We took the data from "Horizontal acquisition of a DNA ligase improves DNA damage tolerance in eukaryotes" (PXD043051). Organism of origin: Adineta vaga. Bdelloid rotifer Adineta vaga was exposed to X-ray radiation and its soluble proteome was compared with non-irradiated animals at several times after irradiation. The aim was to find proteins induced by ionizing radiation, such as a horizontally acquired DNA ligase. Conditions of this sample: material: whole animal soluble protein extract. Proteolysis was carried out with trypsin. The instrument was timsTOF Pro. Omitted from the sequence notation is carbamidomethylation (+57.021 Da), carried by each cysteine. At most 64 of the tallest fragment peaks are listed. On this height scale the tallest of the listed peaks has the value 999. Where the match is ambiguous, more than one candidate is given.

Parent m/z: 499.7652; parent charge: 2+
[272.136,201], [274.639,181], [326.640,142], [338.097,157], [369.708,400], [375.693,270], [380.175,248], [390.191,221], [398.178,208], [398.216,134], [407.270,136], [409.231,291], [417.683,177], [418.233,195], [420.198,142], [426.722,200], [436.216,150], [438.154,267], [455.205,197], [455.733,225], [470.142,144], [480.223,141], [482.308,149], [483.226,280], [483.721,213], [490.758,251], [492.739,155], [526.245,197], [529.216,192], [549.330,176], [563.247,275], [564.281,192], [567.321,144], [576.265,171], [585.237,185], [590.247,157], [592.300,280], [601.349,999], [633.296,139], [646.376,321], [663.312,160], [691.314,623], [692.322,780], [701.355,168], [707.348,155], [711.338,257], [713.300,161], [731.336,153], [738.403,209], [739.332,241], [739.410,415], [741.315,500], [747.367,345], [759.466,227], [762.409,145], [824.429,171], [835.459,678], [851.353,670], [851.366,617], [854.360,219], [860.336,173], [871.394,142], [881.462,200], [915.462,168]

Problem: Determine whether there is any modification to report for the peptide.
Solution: No, none to report.

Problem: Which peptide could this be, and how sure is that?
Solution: YPHGHFIK
Est. probability: 0.98

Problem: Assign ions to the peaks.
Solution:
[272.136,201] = ?, [274.639,181] = ?, [326.640,142] = ?, [338.097,157] = ?, [369.708,400] = y6^2, [375.693,270] = ?, [380.175,248] = b3-H2O, [390.191,221] = ?, [398.178,208] = b3, [398.216,134] = ?, [407.270,136] = y3, [409.231,291] = ?, [417.683,177] = ?, [418.233,195] = y7^2, [420.198,142] = ?, [426.722,200] = ?, [436.216,150] = ?, [438.154,267] = ?, [455.205,197] = b4, [455.733,225] = ?, [470.142,144] = ?, [480.223,141] = ?, [482.308,149] = ?, [483.226,280] = ?, [483.721,213] = ?, [490.758,251] = precursor-H2O^2, [492.739,155] = ?, [526.245,197] = ?, [529.216,192] = ?, [549.330,176] = ?, [563.247,275] = ?, [564.281,192] = ?, [567.321,144] = ?, [576.265,171] = internal PHGHF, [585.237,185] = ?, [590.247,157] = ?, [592.300,280] = ?, [601.349,999] = y5, [633.296,139] = ?, [646.376,321] = ?, [663.312,160] = ?, [691.314,623] = ?, [692.322,780] = ?, [701.355,168] = ?, [707.348,155] = ?, [711.338,257] = a6, [713.300,161] = ?, [731.336,153] = ?, [738.403,209] = y6, [739.332,241] = b6, [739.410,415] = ?, [741.315,500] = ?, [747.367,345] = ?, [759.466,227] = ?, [762.409,145] = ?, [824.429,171] = ?, [835.459,678] = y7, [851.353,670] = ?, [851.366,617] = ?, [854.360,219] = ?, [860.336,173] = ?, [871.394,142] = ?, [881.462,200] = ?, [915.462,168] = ?

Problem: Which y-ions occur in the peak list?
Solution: y3, y5, y6 and y7.

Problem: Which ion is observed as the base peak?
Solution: Identity of m/z 601.349: y5 - the last 5 residues (GHFIK), charge 1+.

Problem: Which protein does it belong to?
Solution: Protein DIS3 homolog (EDS130_LOCUS1070, A0A813N752, Adineta ricciae), residues 408 to 415; the same sequence is also encoded elsewhere (other genes: 1).